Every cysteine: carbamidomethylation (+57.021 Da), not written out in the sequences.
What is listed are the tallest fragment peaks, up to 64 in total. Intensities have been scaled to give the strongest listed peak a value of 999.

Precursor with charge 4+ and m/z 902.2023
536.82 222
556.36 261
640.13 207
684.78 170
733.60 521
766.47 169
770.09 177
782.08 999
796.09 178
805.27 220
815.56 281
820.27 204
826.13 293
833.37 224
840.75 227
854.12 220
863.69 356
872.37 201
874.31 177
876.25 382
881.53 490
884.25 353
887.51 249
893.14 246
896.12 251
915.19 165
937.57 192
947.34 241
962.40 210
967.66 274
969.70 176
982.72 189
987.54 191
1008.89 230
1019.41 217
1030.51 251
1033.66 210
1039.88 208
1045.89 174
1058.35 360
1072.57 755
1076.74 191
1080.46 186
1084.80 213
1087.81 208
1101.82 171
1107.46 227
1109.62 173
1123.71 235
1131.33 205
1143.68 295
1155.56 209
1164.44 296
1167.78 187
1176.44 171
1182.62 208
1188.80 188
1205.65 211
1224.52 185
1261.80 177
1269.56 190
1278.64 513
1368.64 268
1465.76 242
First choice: TDTVYRSPIMNPYAASLYPPPQAPAANYPAAAAR
Certainty: 0.90
Other contenders: none
Theoretical neutral mass: 3604.7773 Da
Explained intensity: 35%
Cleavages seen: 12 of 33
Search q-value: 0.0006
Species: Pogona vitticeps
Neutral mass: 3604.780 Da
Order not fixed by the main ion series: T1-I9, M10-N11, P12-Y13, A14-S16, P21-Q22, P24-A26, N27-Y28, P29-R34
Labelled peaks:
536.82 222 y11^2+
556.36 261 y6
640.13 207 unknown
684.78 170 unknown
733.60 521 y15^2+
766.47 169 unknown
770.09 177 b13^2+
782.08 999 y16^2+
796.09 178 unknown
805.27 220 unknown
815.56 281 unknown
820.27 204 unknown
826.13 293 unknown
833.37 224 y8
840.75 227 unknown
854.12 220 unknown
863.69 356 y17^2+
872.37 201 unknown
874.31 177 unknown
876.25 382 unknown
881.53 490 unknown
884.25 353 b16^2+
887.51 249 unknown
893.14 246 unknown
896.12 251 unknown
915.19 165 unknown
937.57 192 unknown
947.34 241 unknown
962.40 210 unknown
967.66 274 unknown
969.70 176 unknown
982.72 189 unknown
987.54 191 unknown
1008.89 230 unknown
1019.41 217 unknown
1030.51 251 unknown
1033.66 210 b9
1039.88 208 unknown
1045.89 174 unknown
1058.35 360 unknown
1072.57 755 y11
1076.74 191 unknown
1080.46 186 unknown
1084.80 213 unknown
1087.81 208 unknown
1101.82 171 unknown
1107.46 227 unknown
1109.62 173 unknown
1123.71 235 unknown
1131.33 205 unknown
1143.68 295 y12
1155.56 209 unknown
1164.44 296 b10 or y23^2+
1167.78 187 unknown
1176.44 171 unknown
1182.62 208 unknown
1188.80 188 unknown
1205.65 211 unknown
1224.52 185 unknown
1261.80 177 unknown
1269.56 190 unknown
1278.64 513 b11
1368.64 268 y14
1465.76 242 y15

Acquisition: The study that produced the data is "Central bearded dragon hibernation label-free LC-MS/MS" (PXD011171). Source organism: Pogona vitticeps. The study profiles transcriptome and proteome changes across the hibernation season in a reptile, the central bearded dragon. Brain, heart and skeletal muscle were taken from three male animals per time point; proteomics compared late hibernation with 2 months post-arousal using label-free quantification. Proteins were cut into peptides with trypsin. Which instrument? Orbitrap Fusion Lumos. MS2 resolution: low (0.5 m/z tolerance).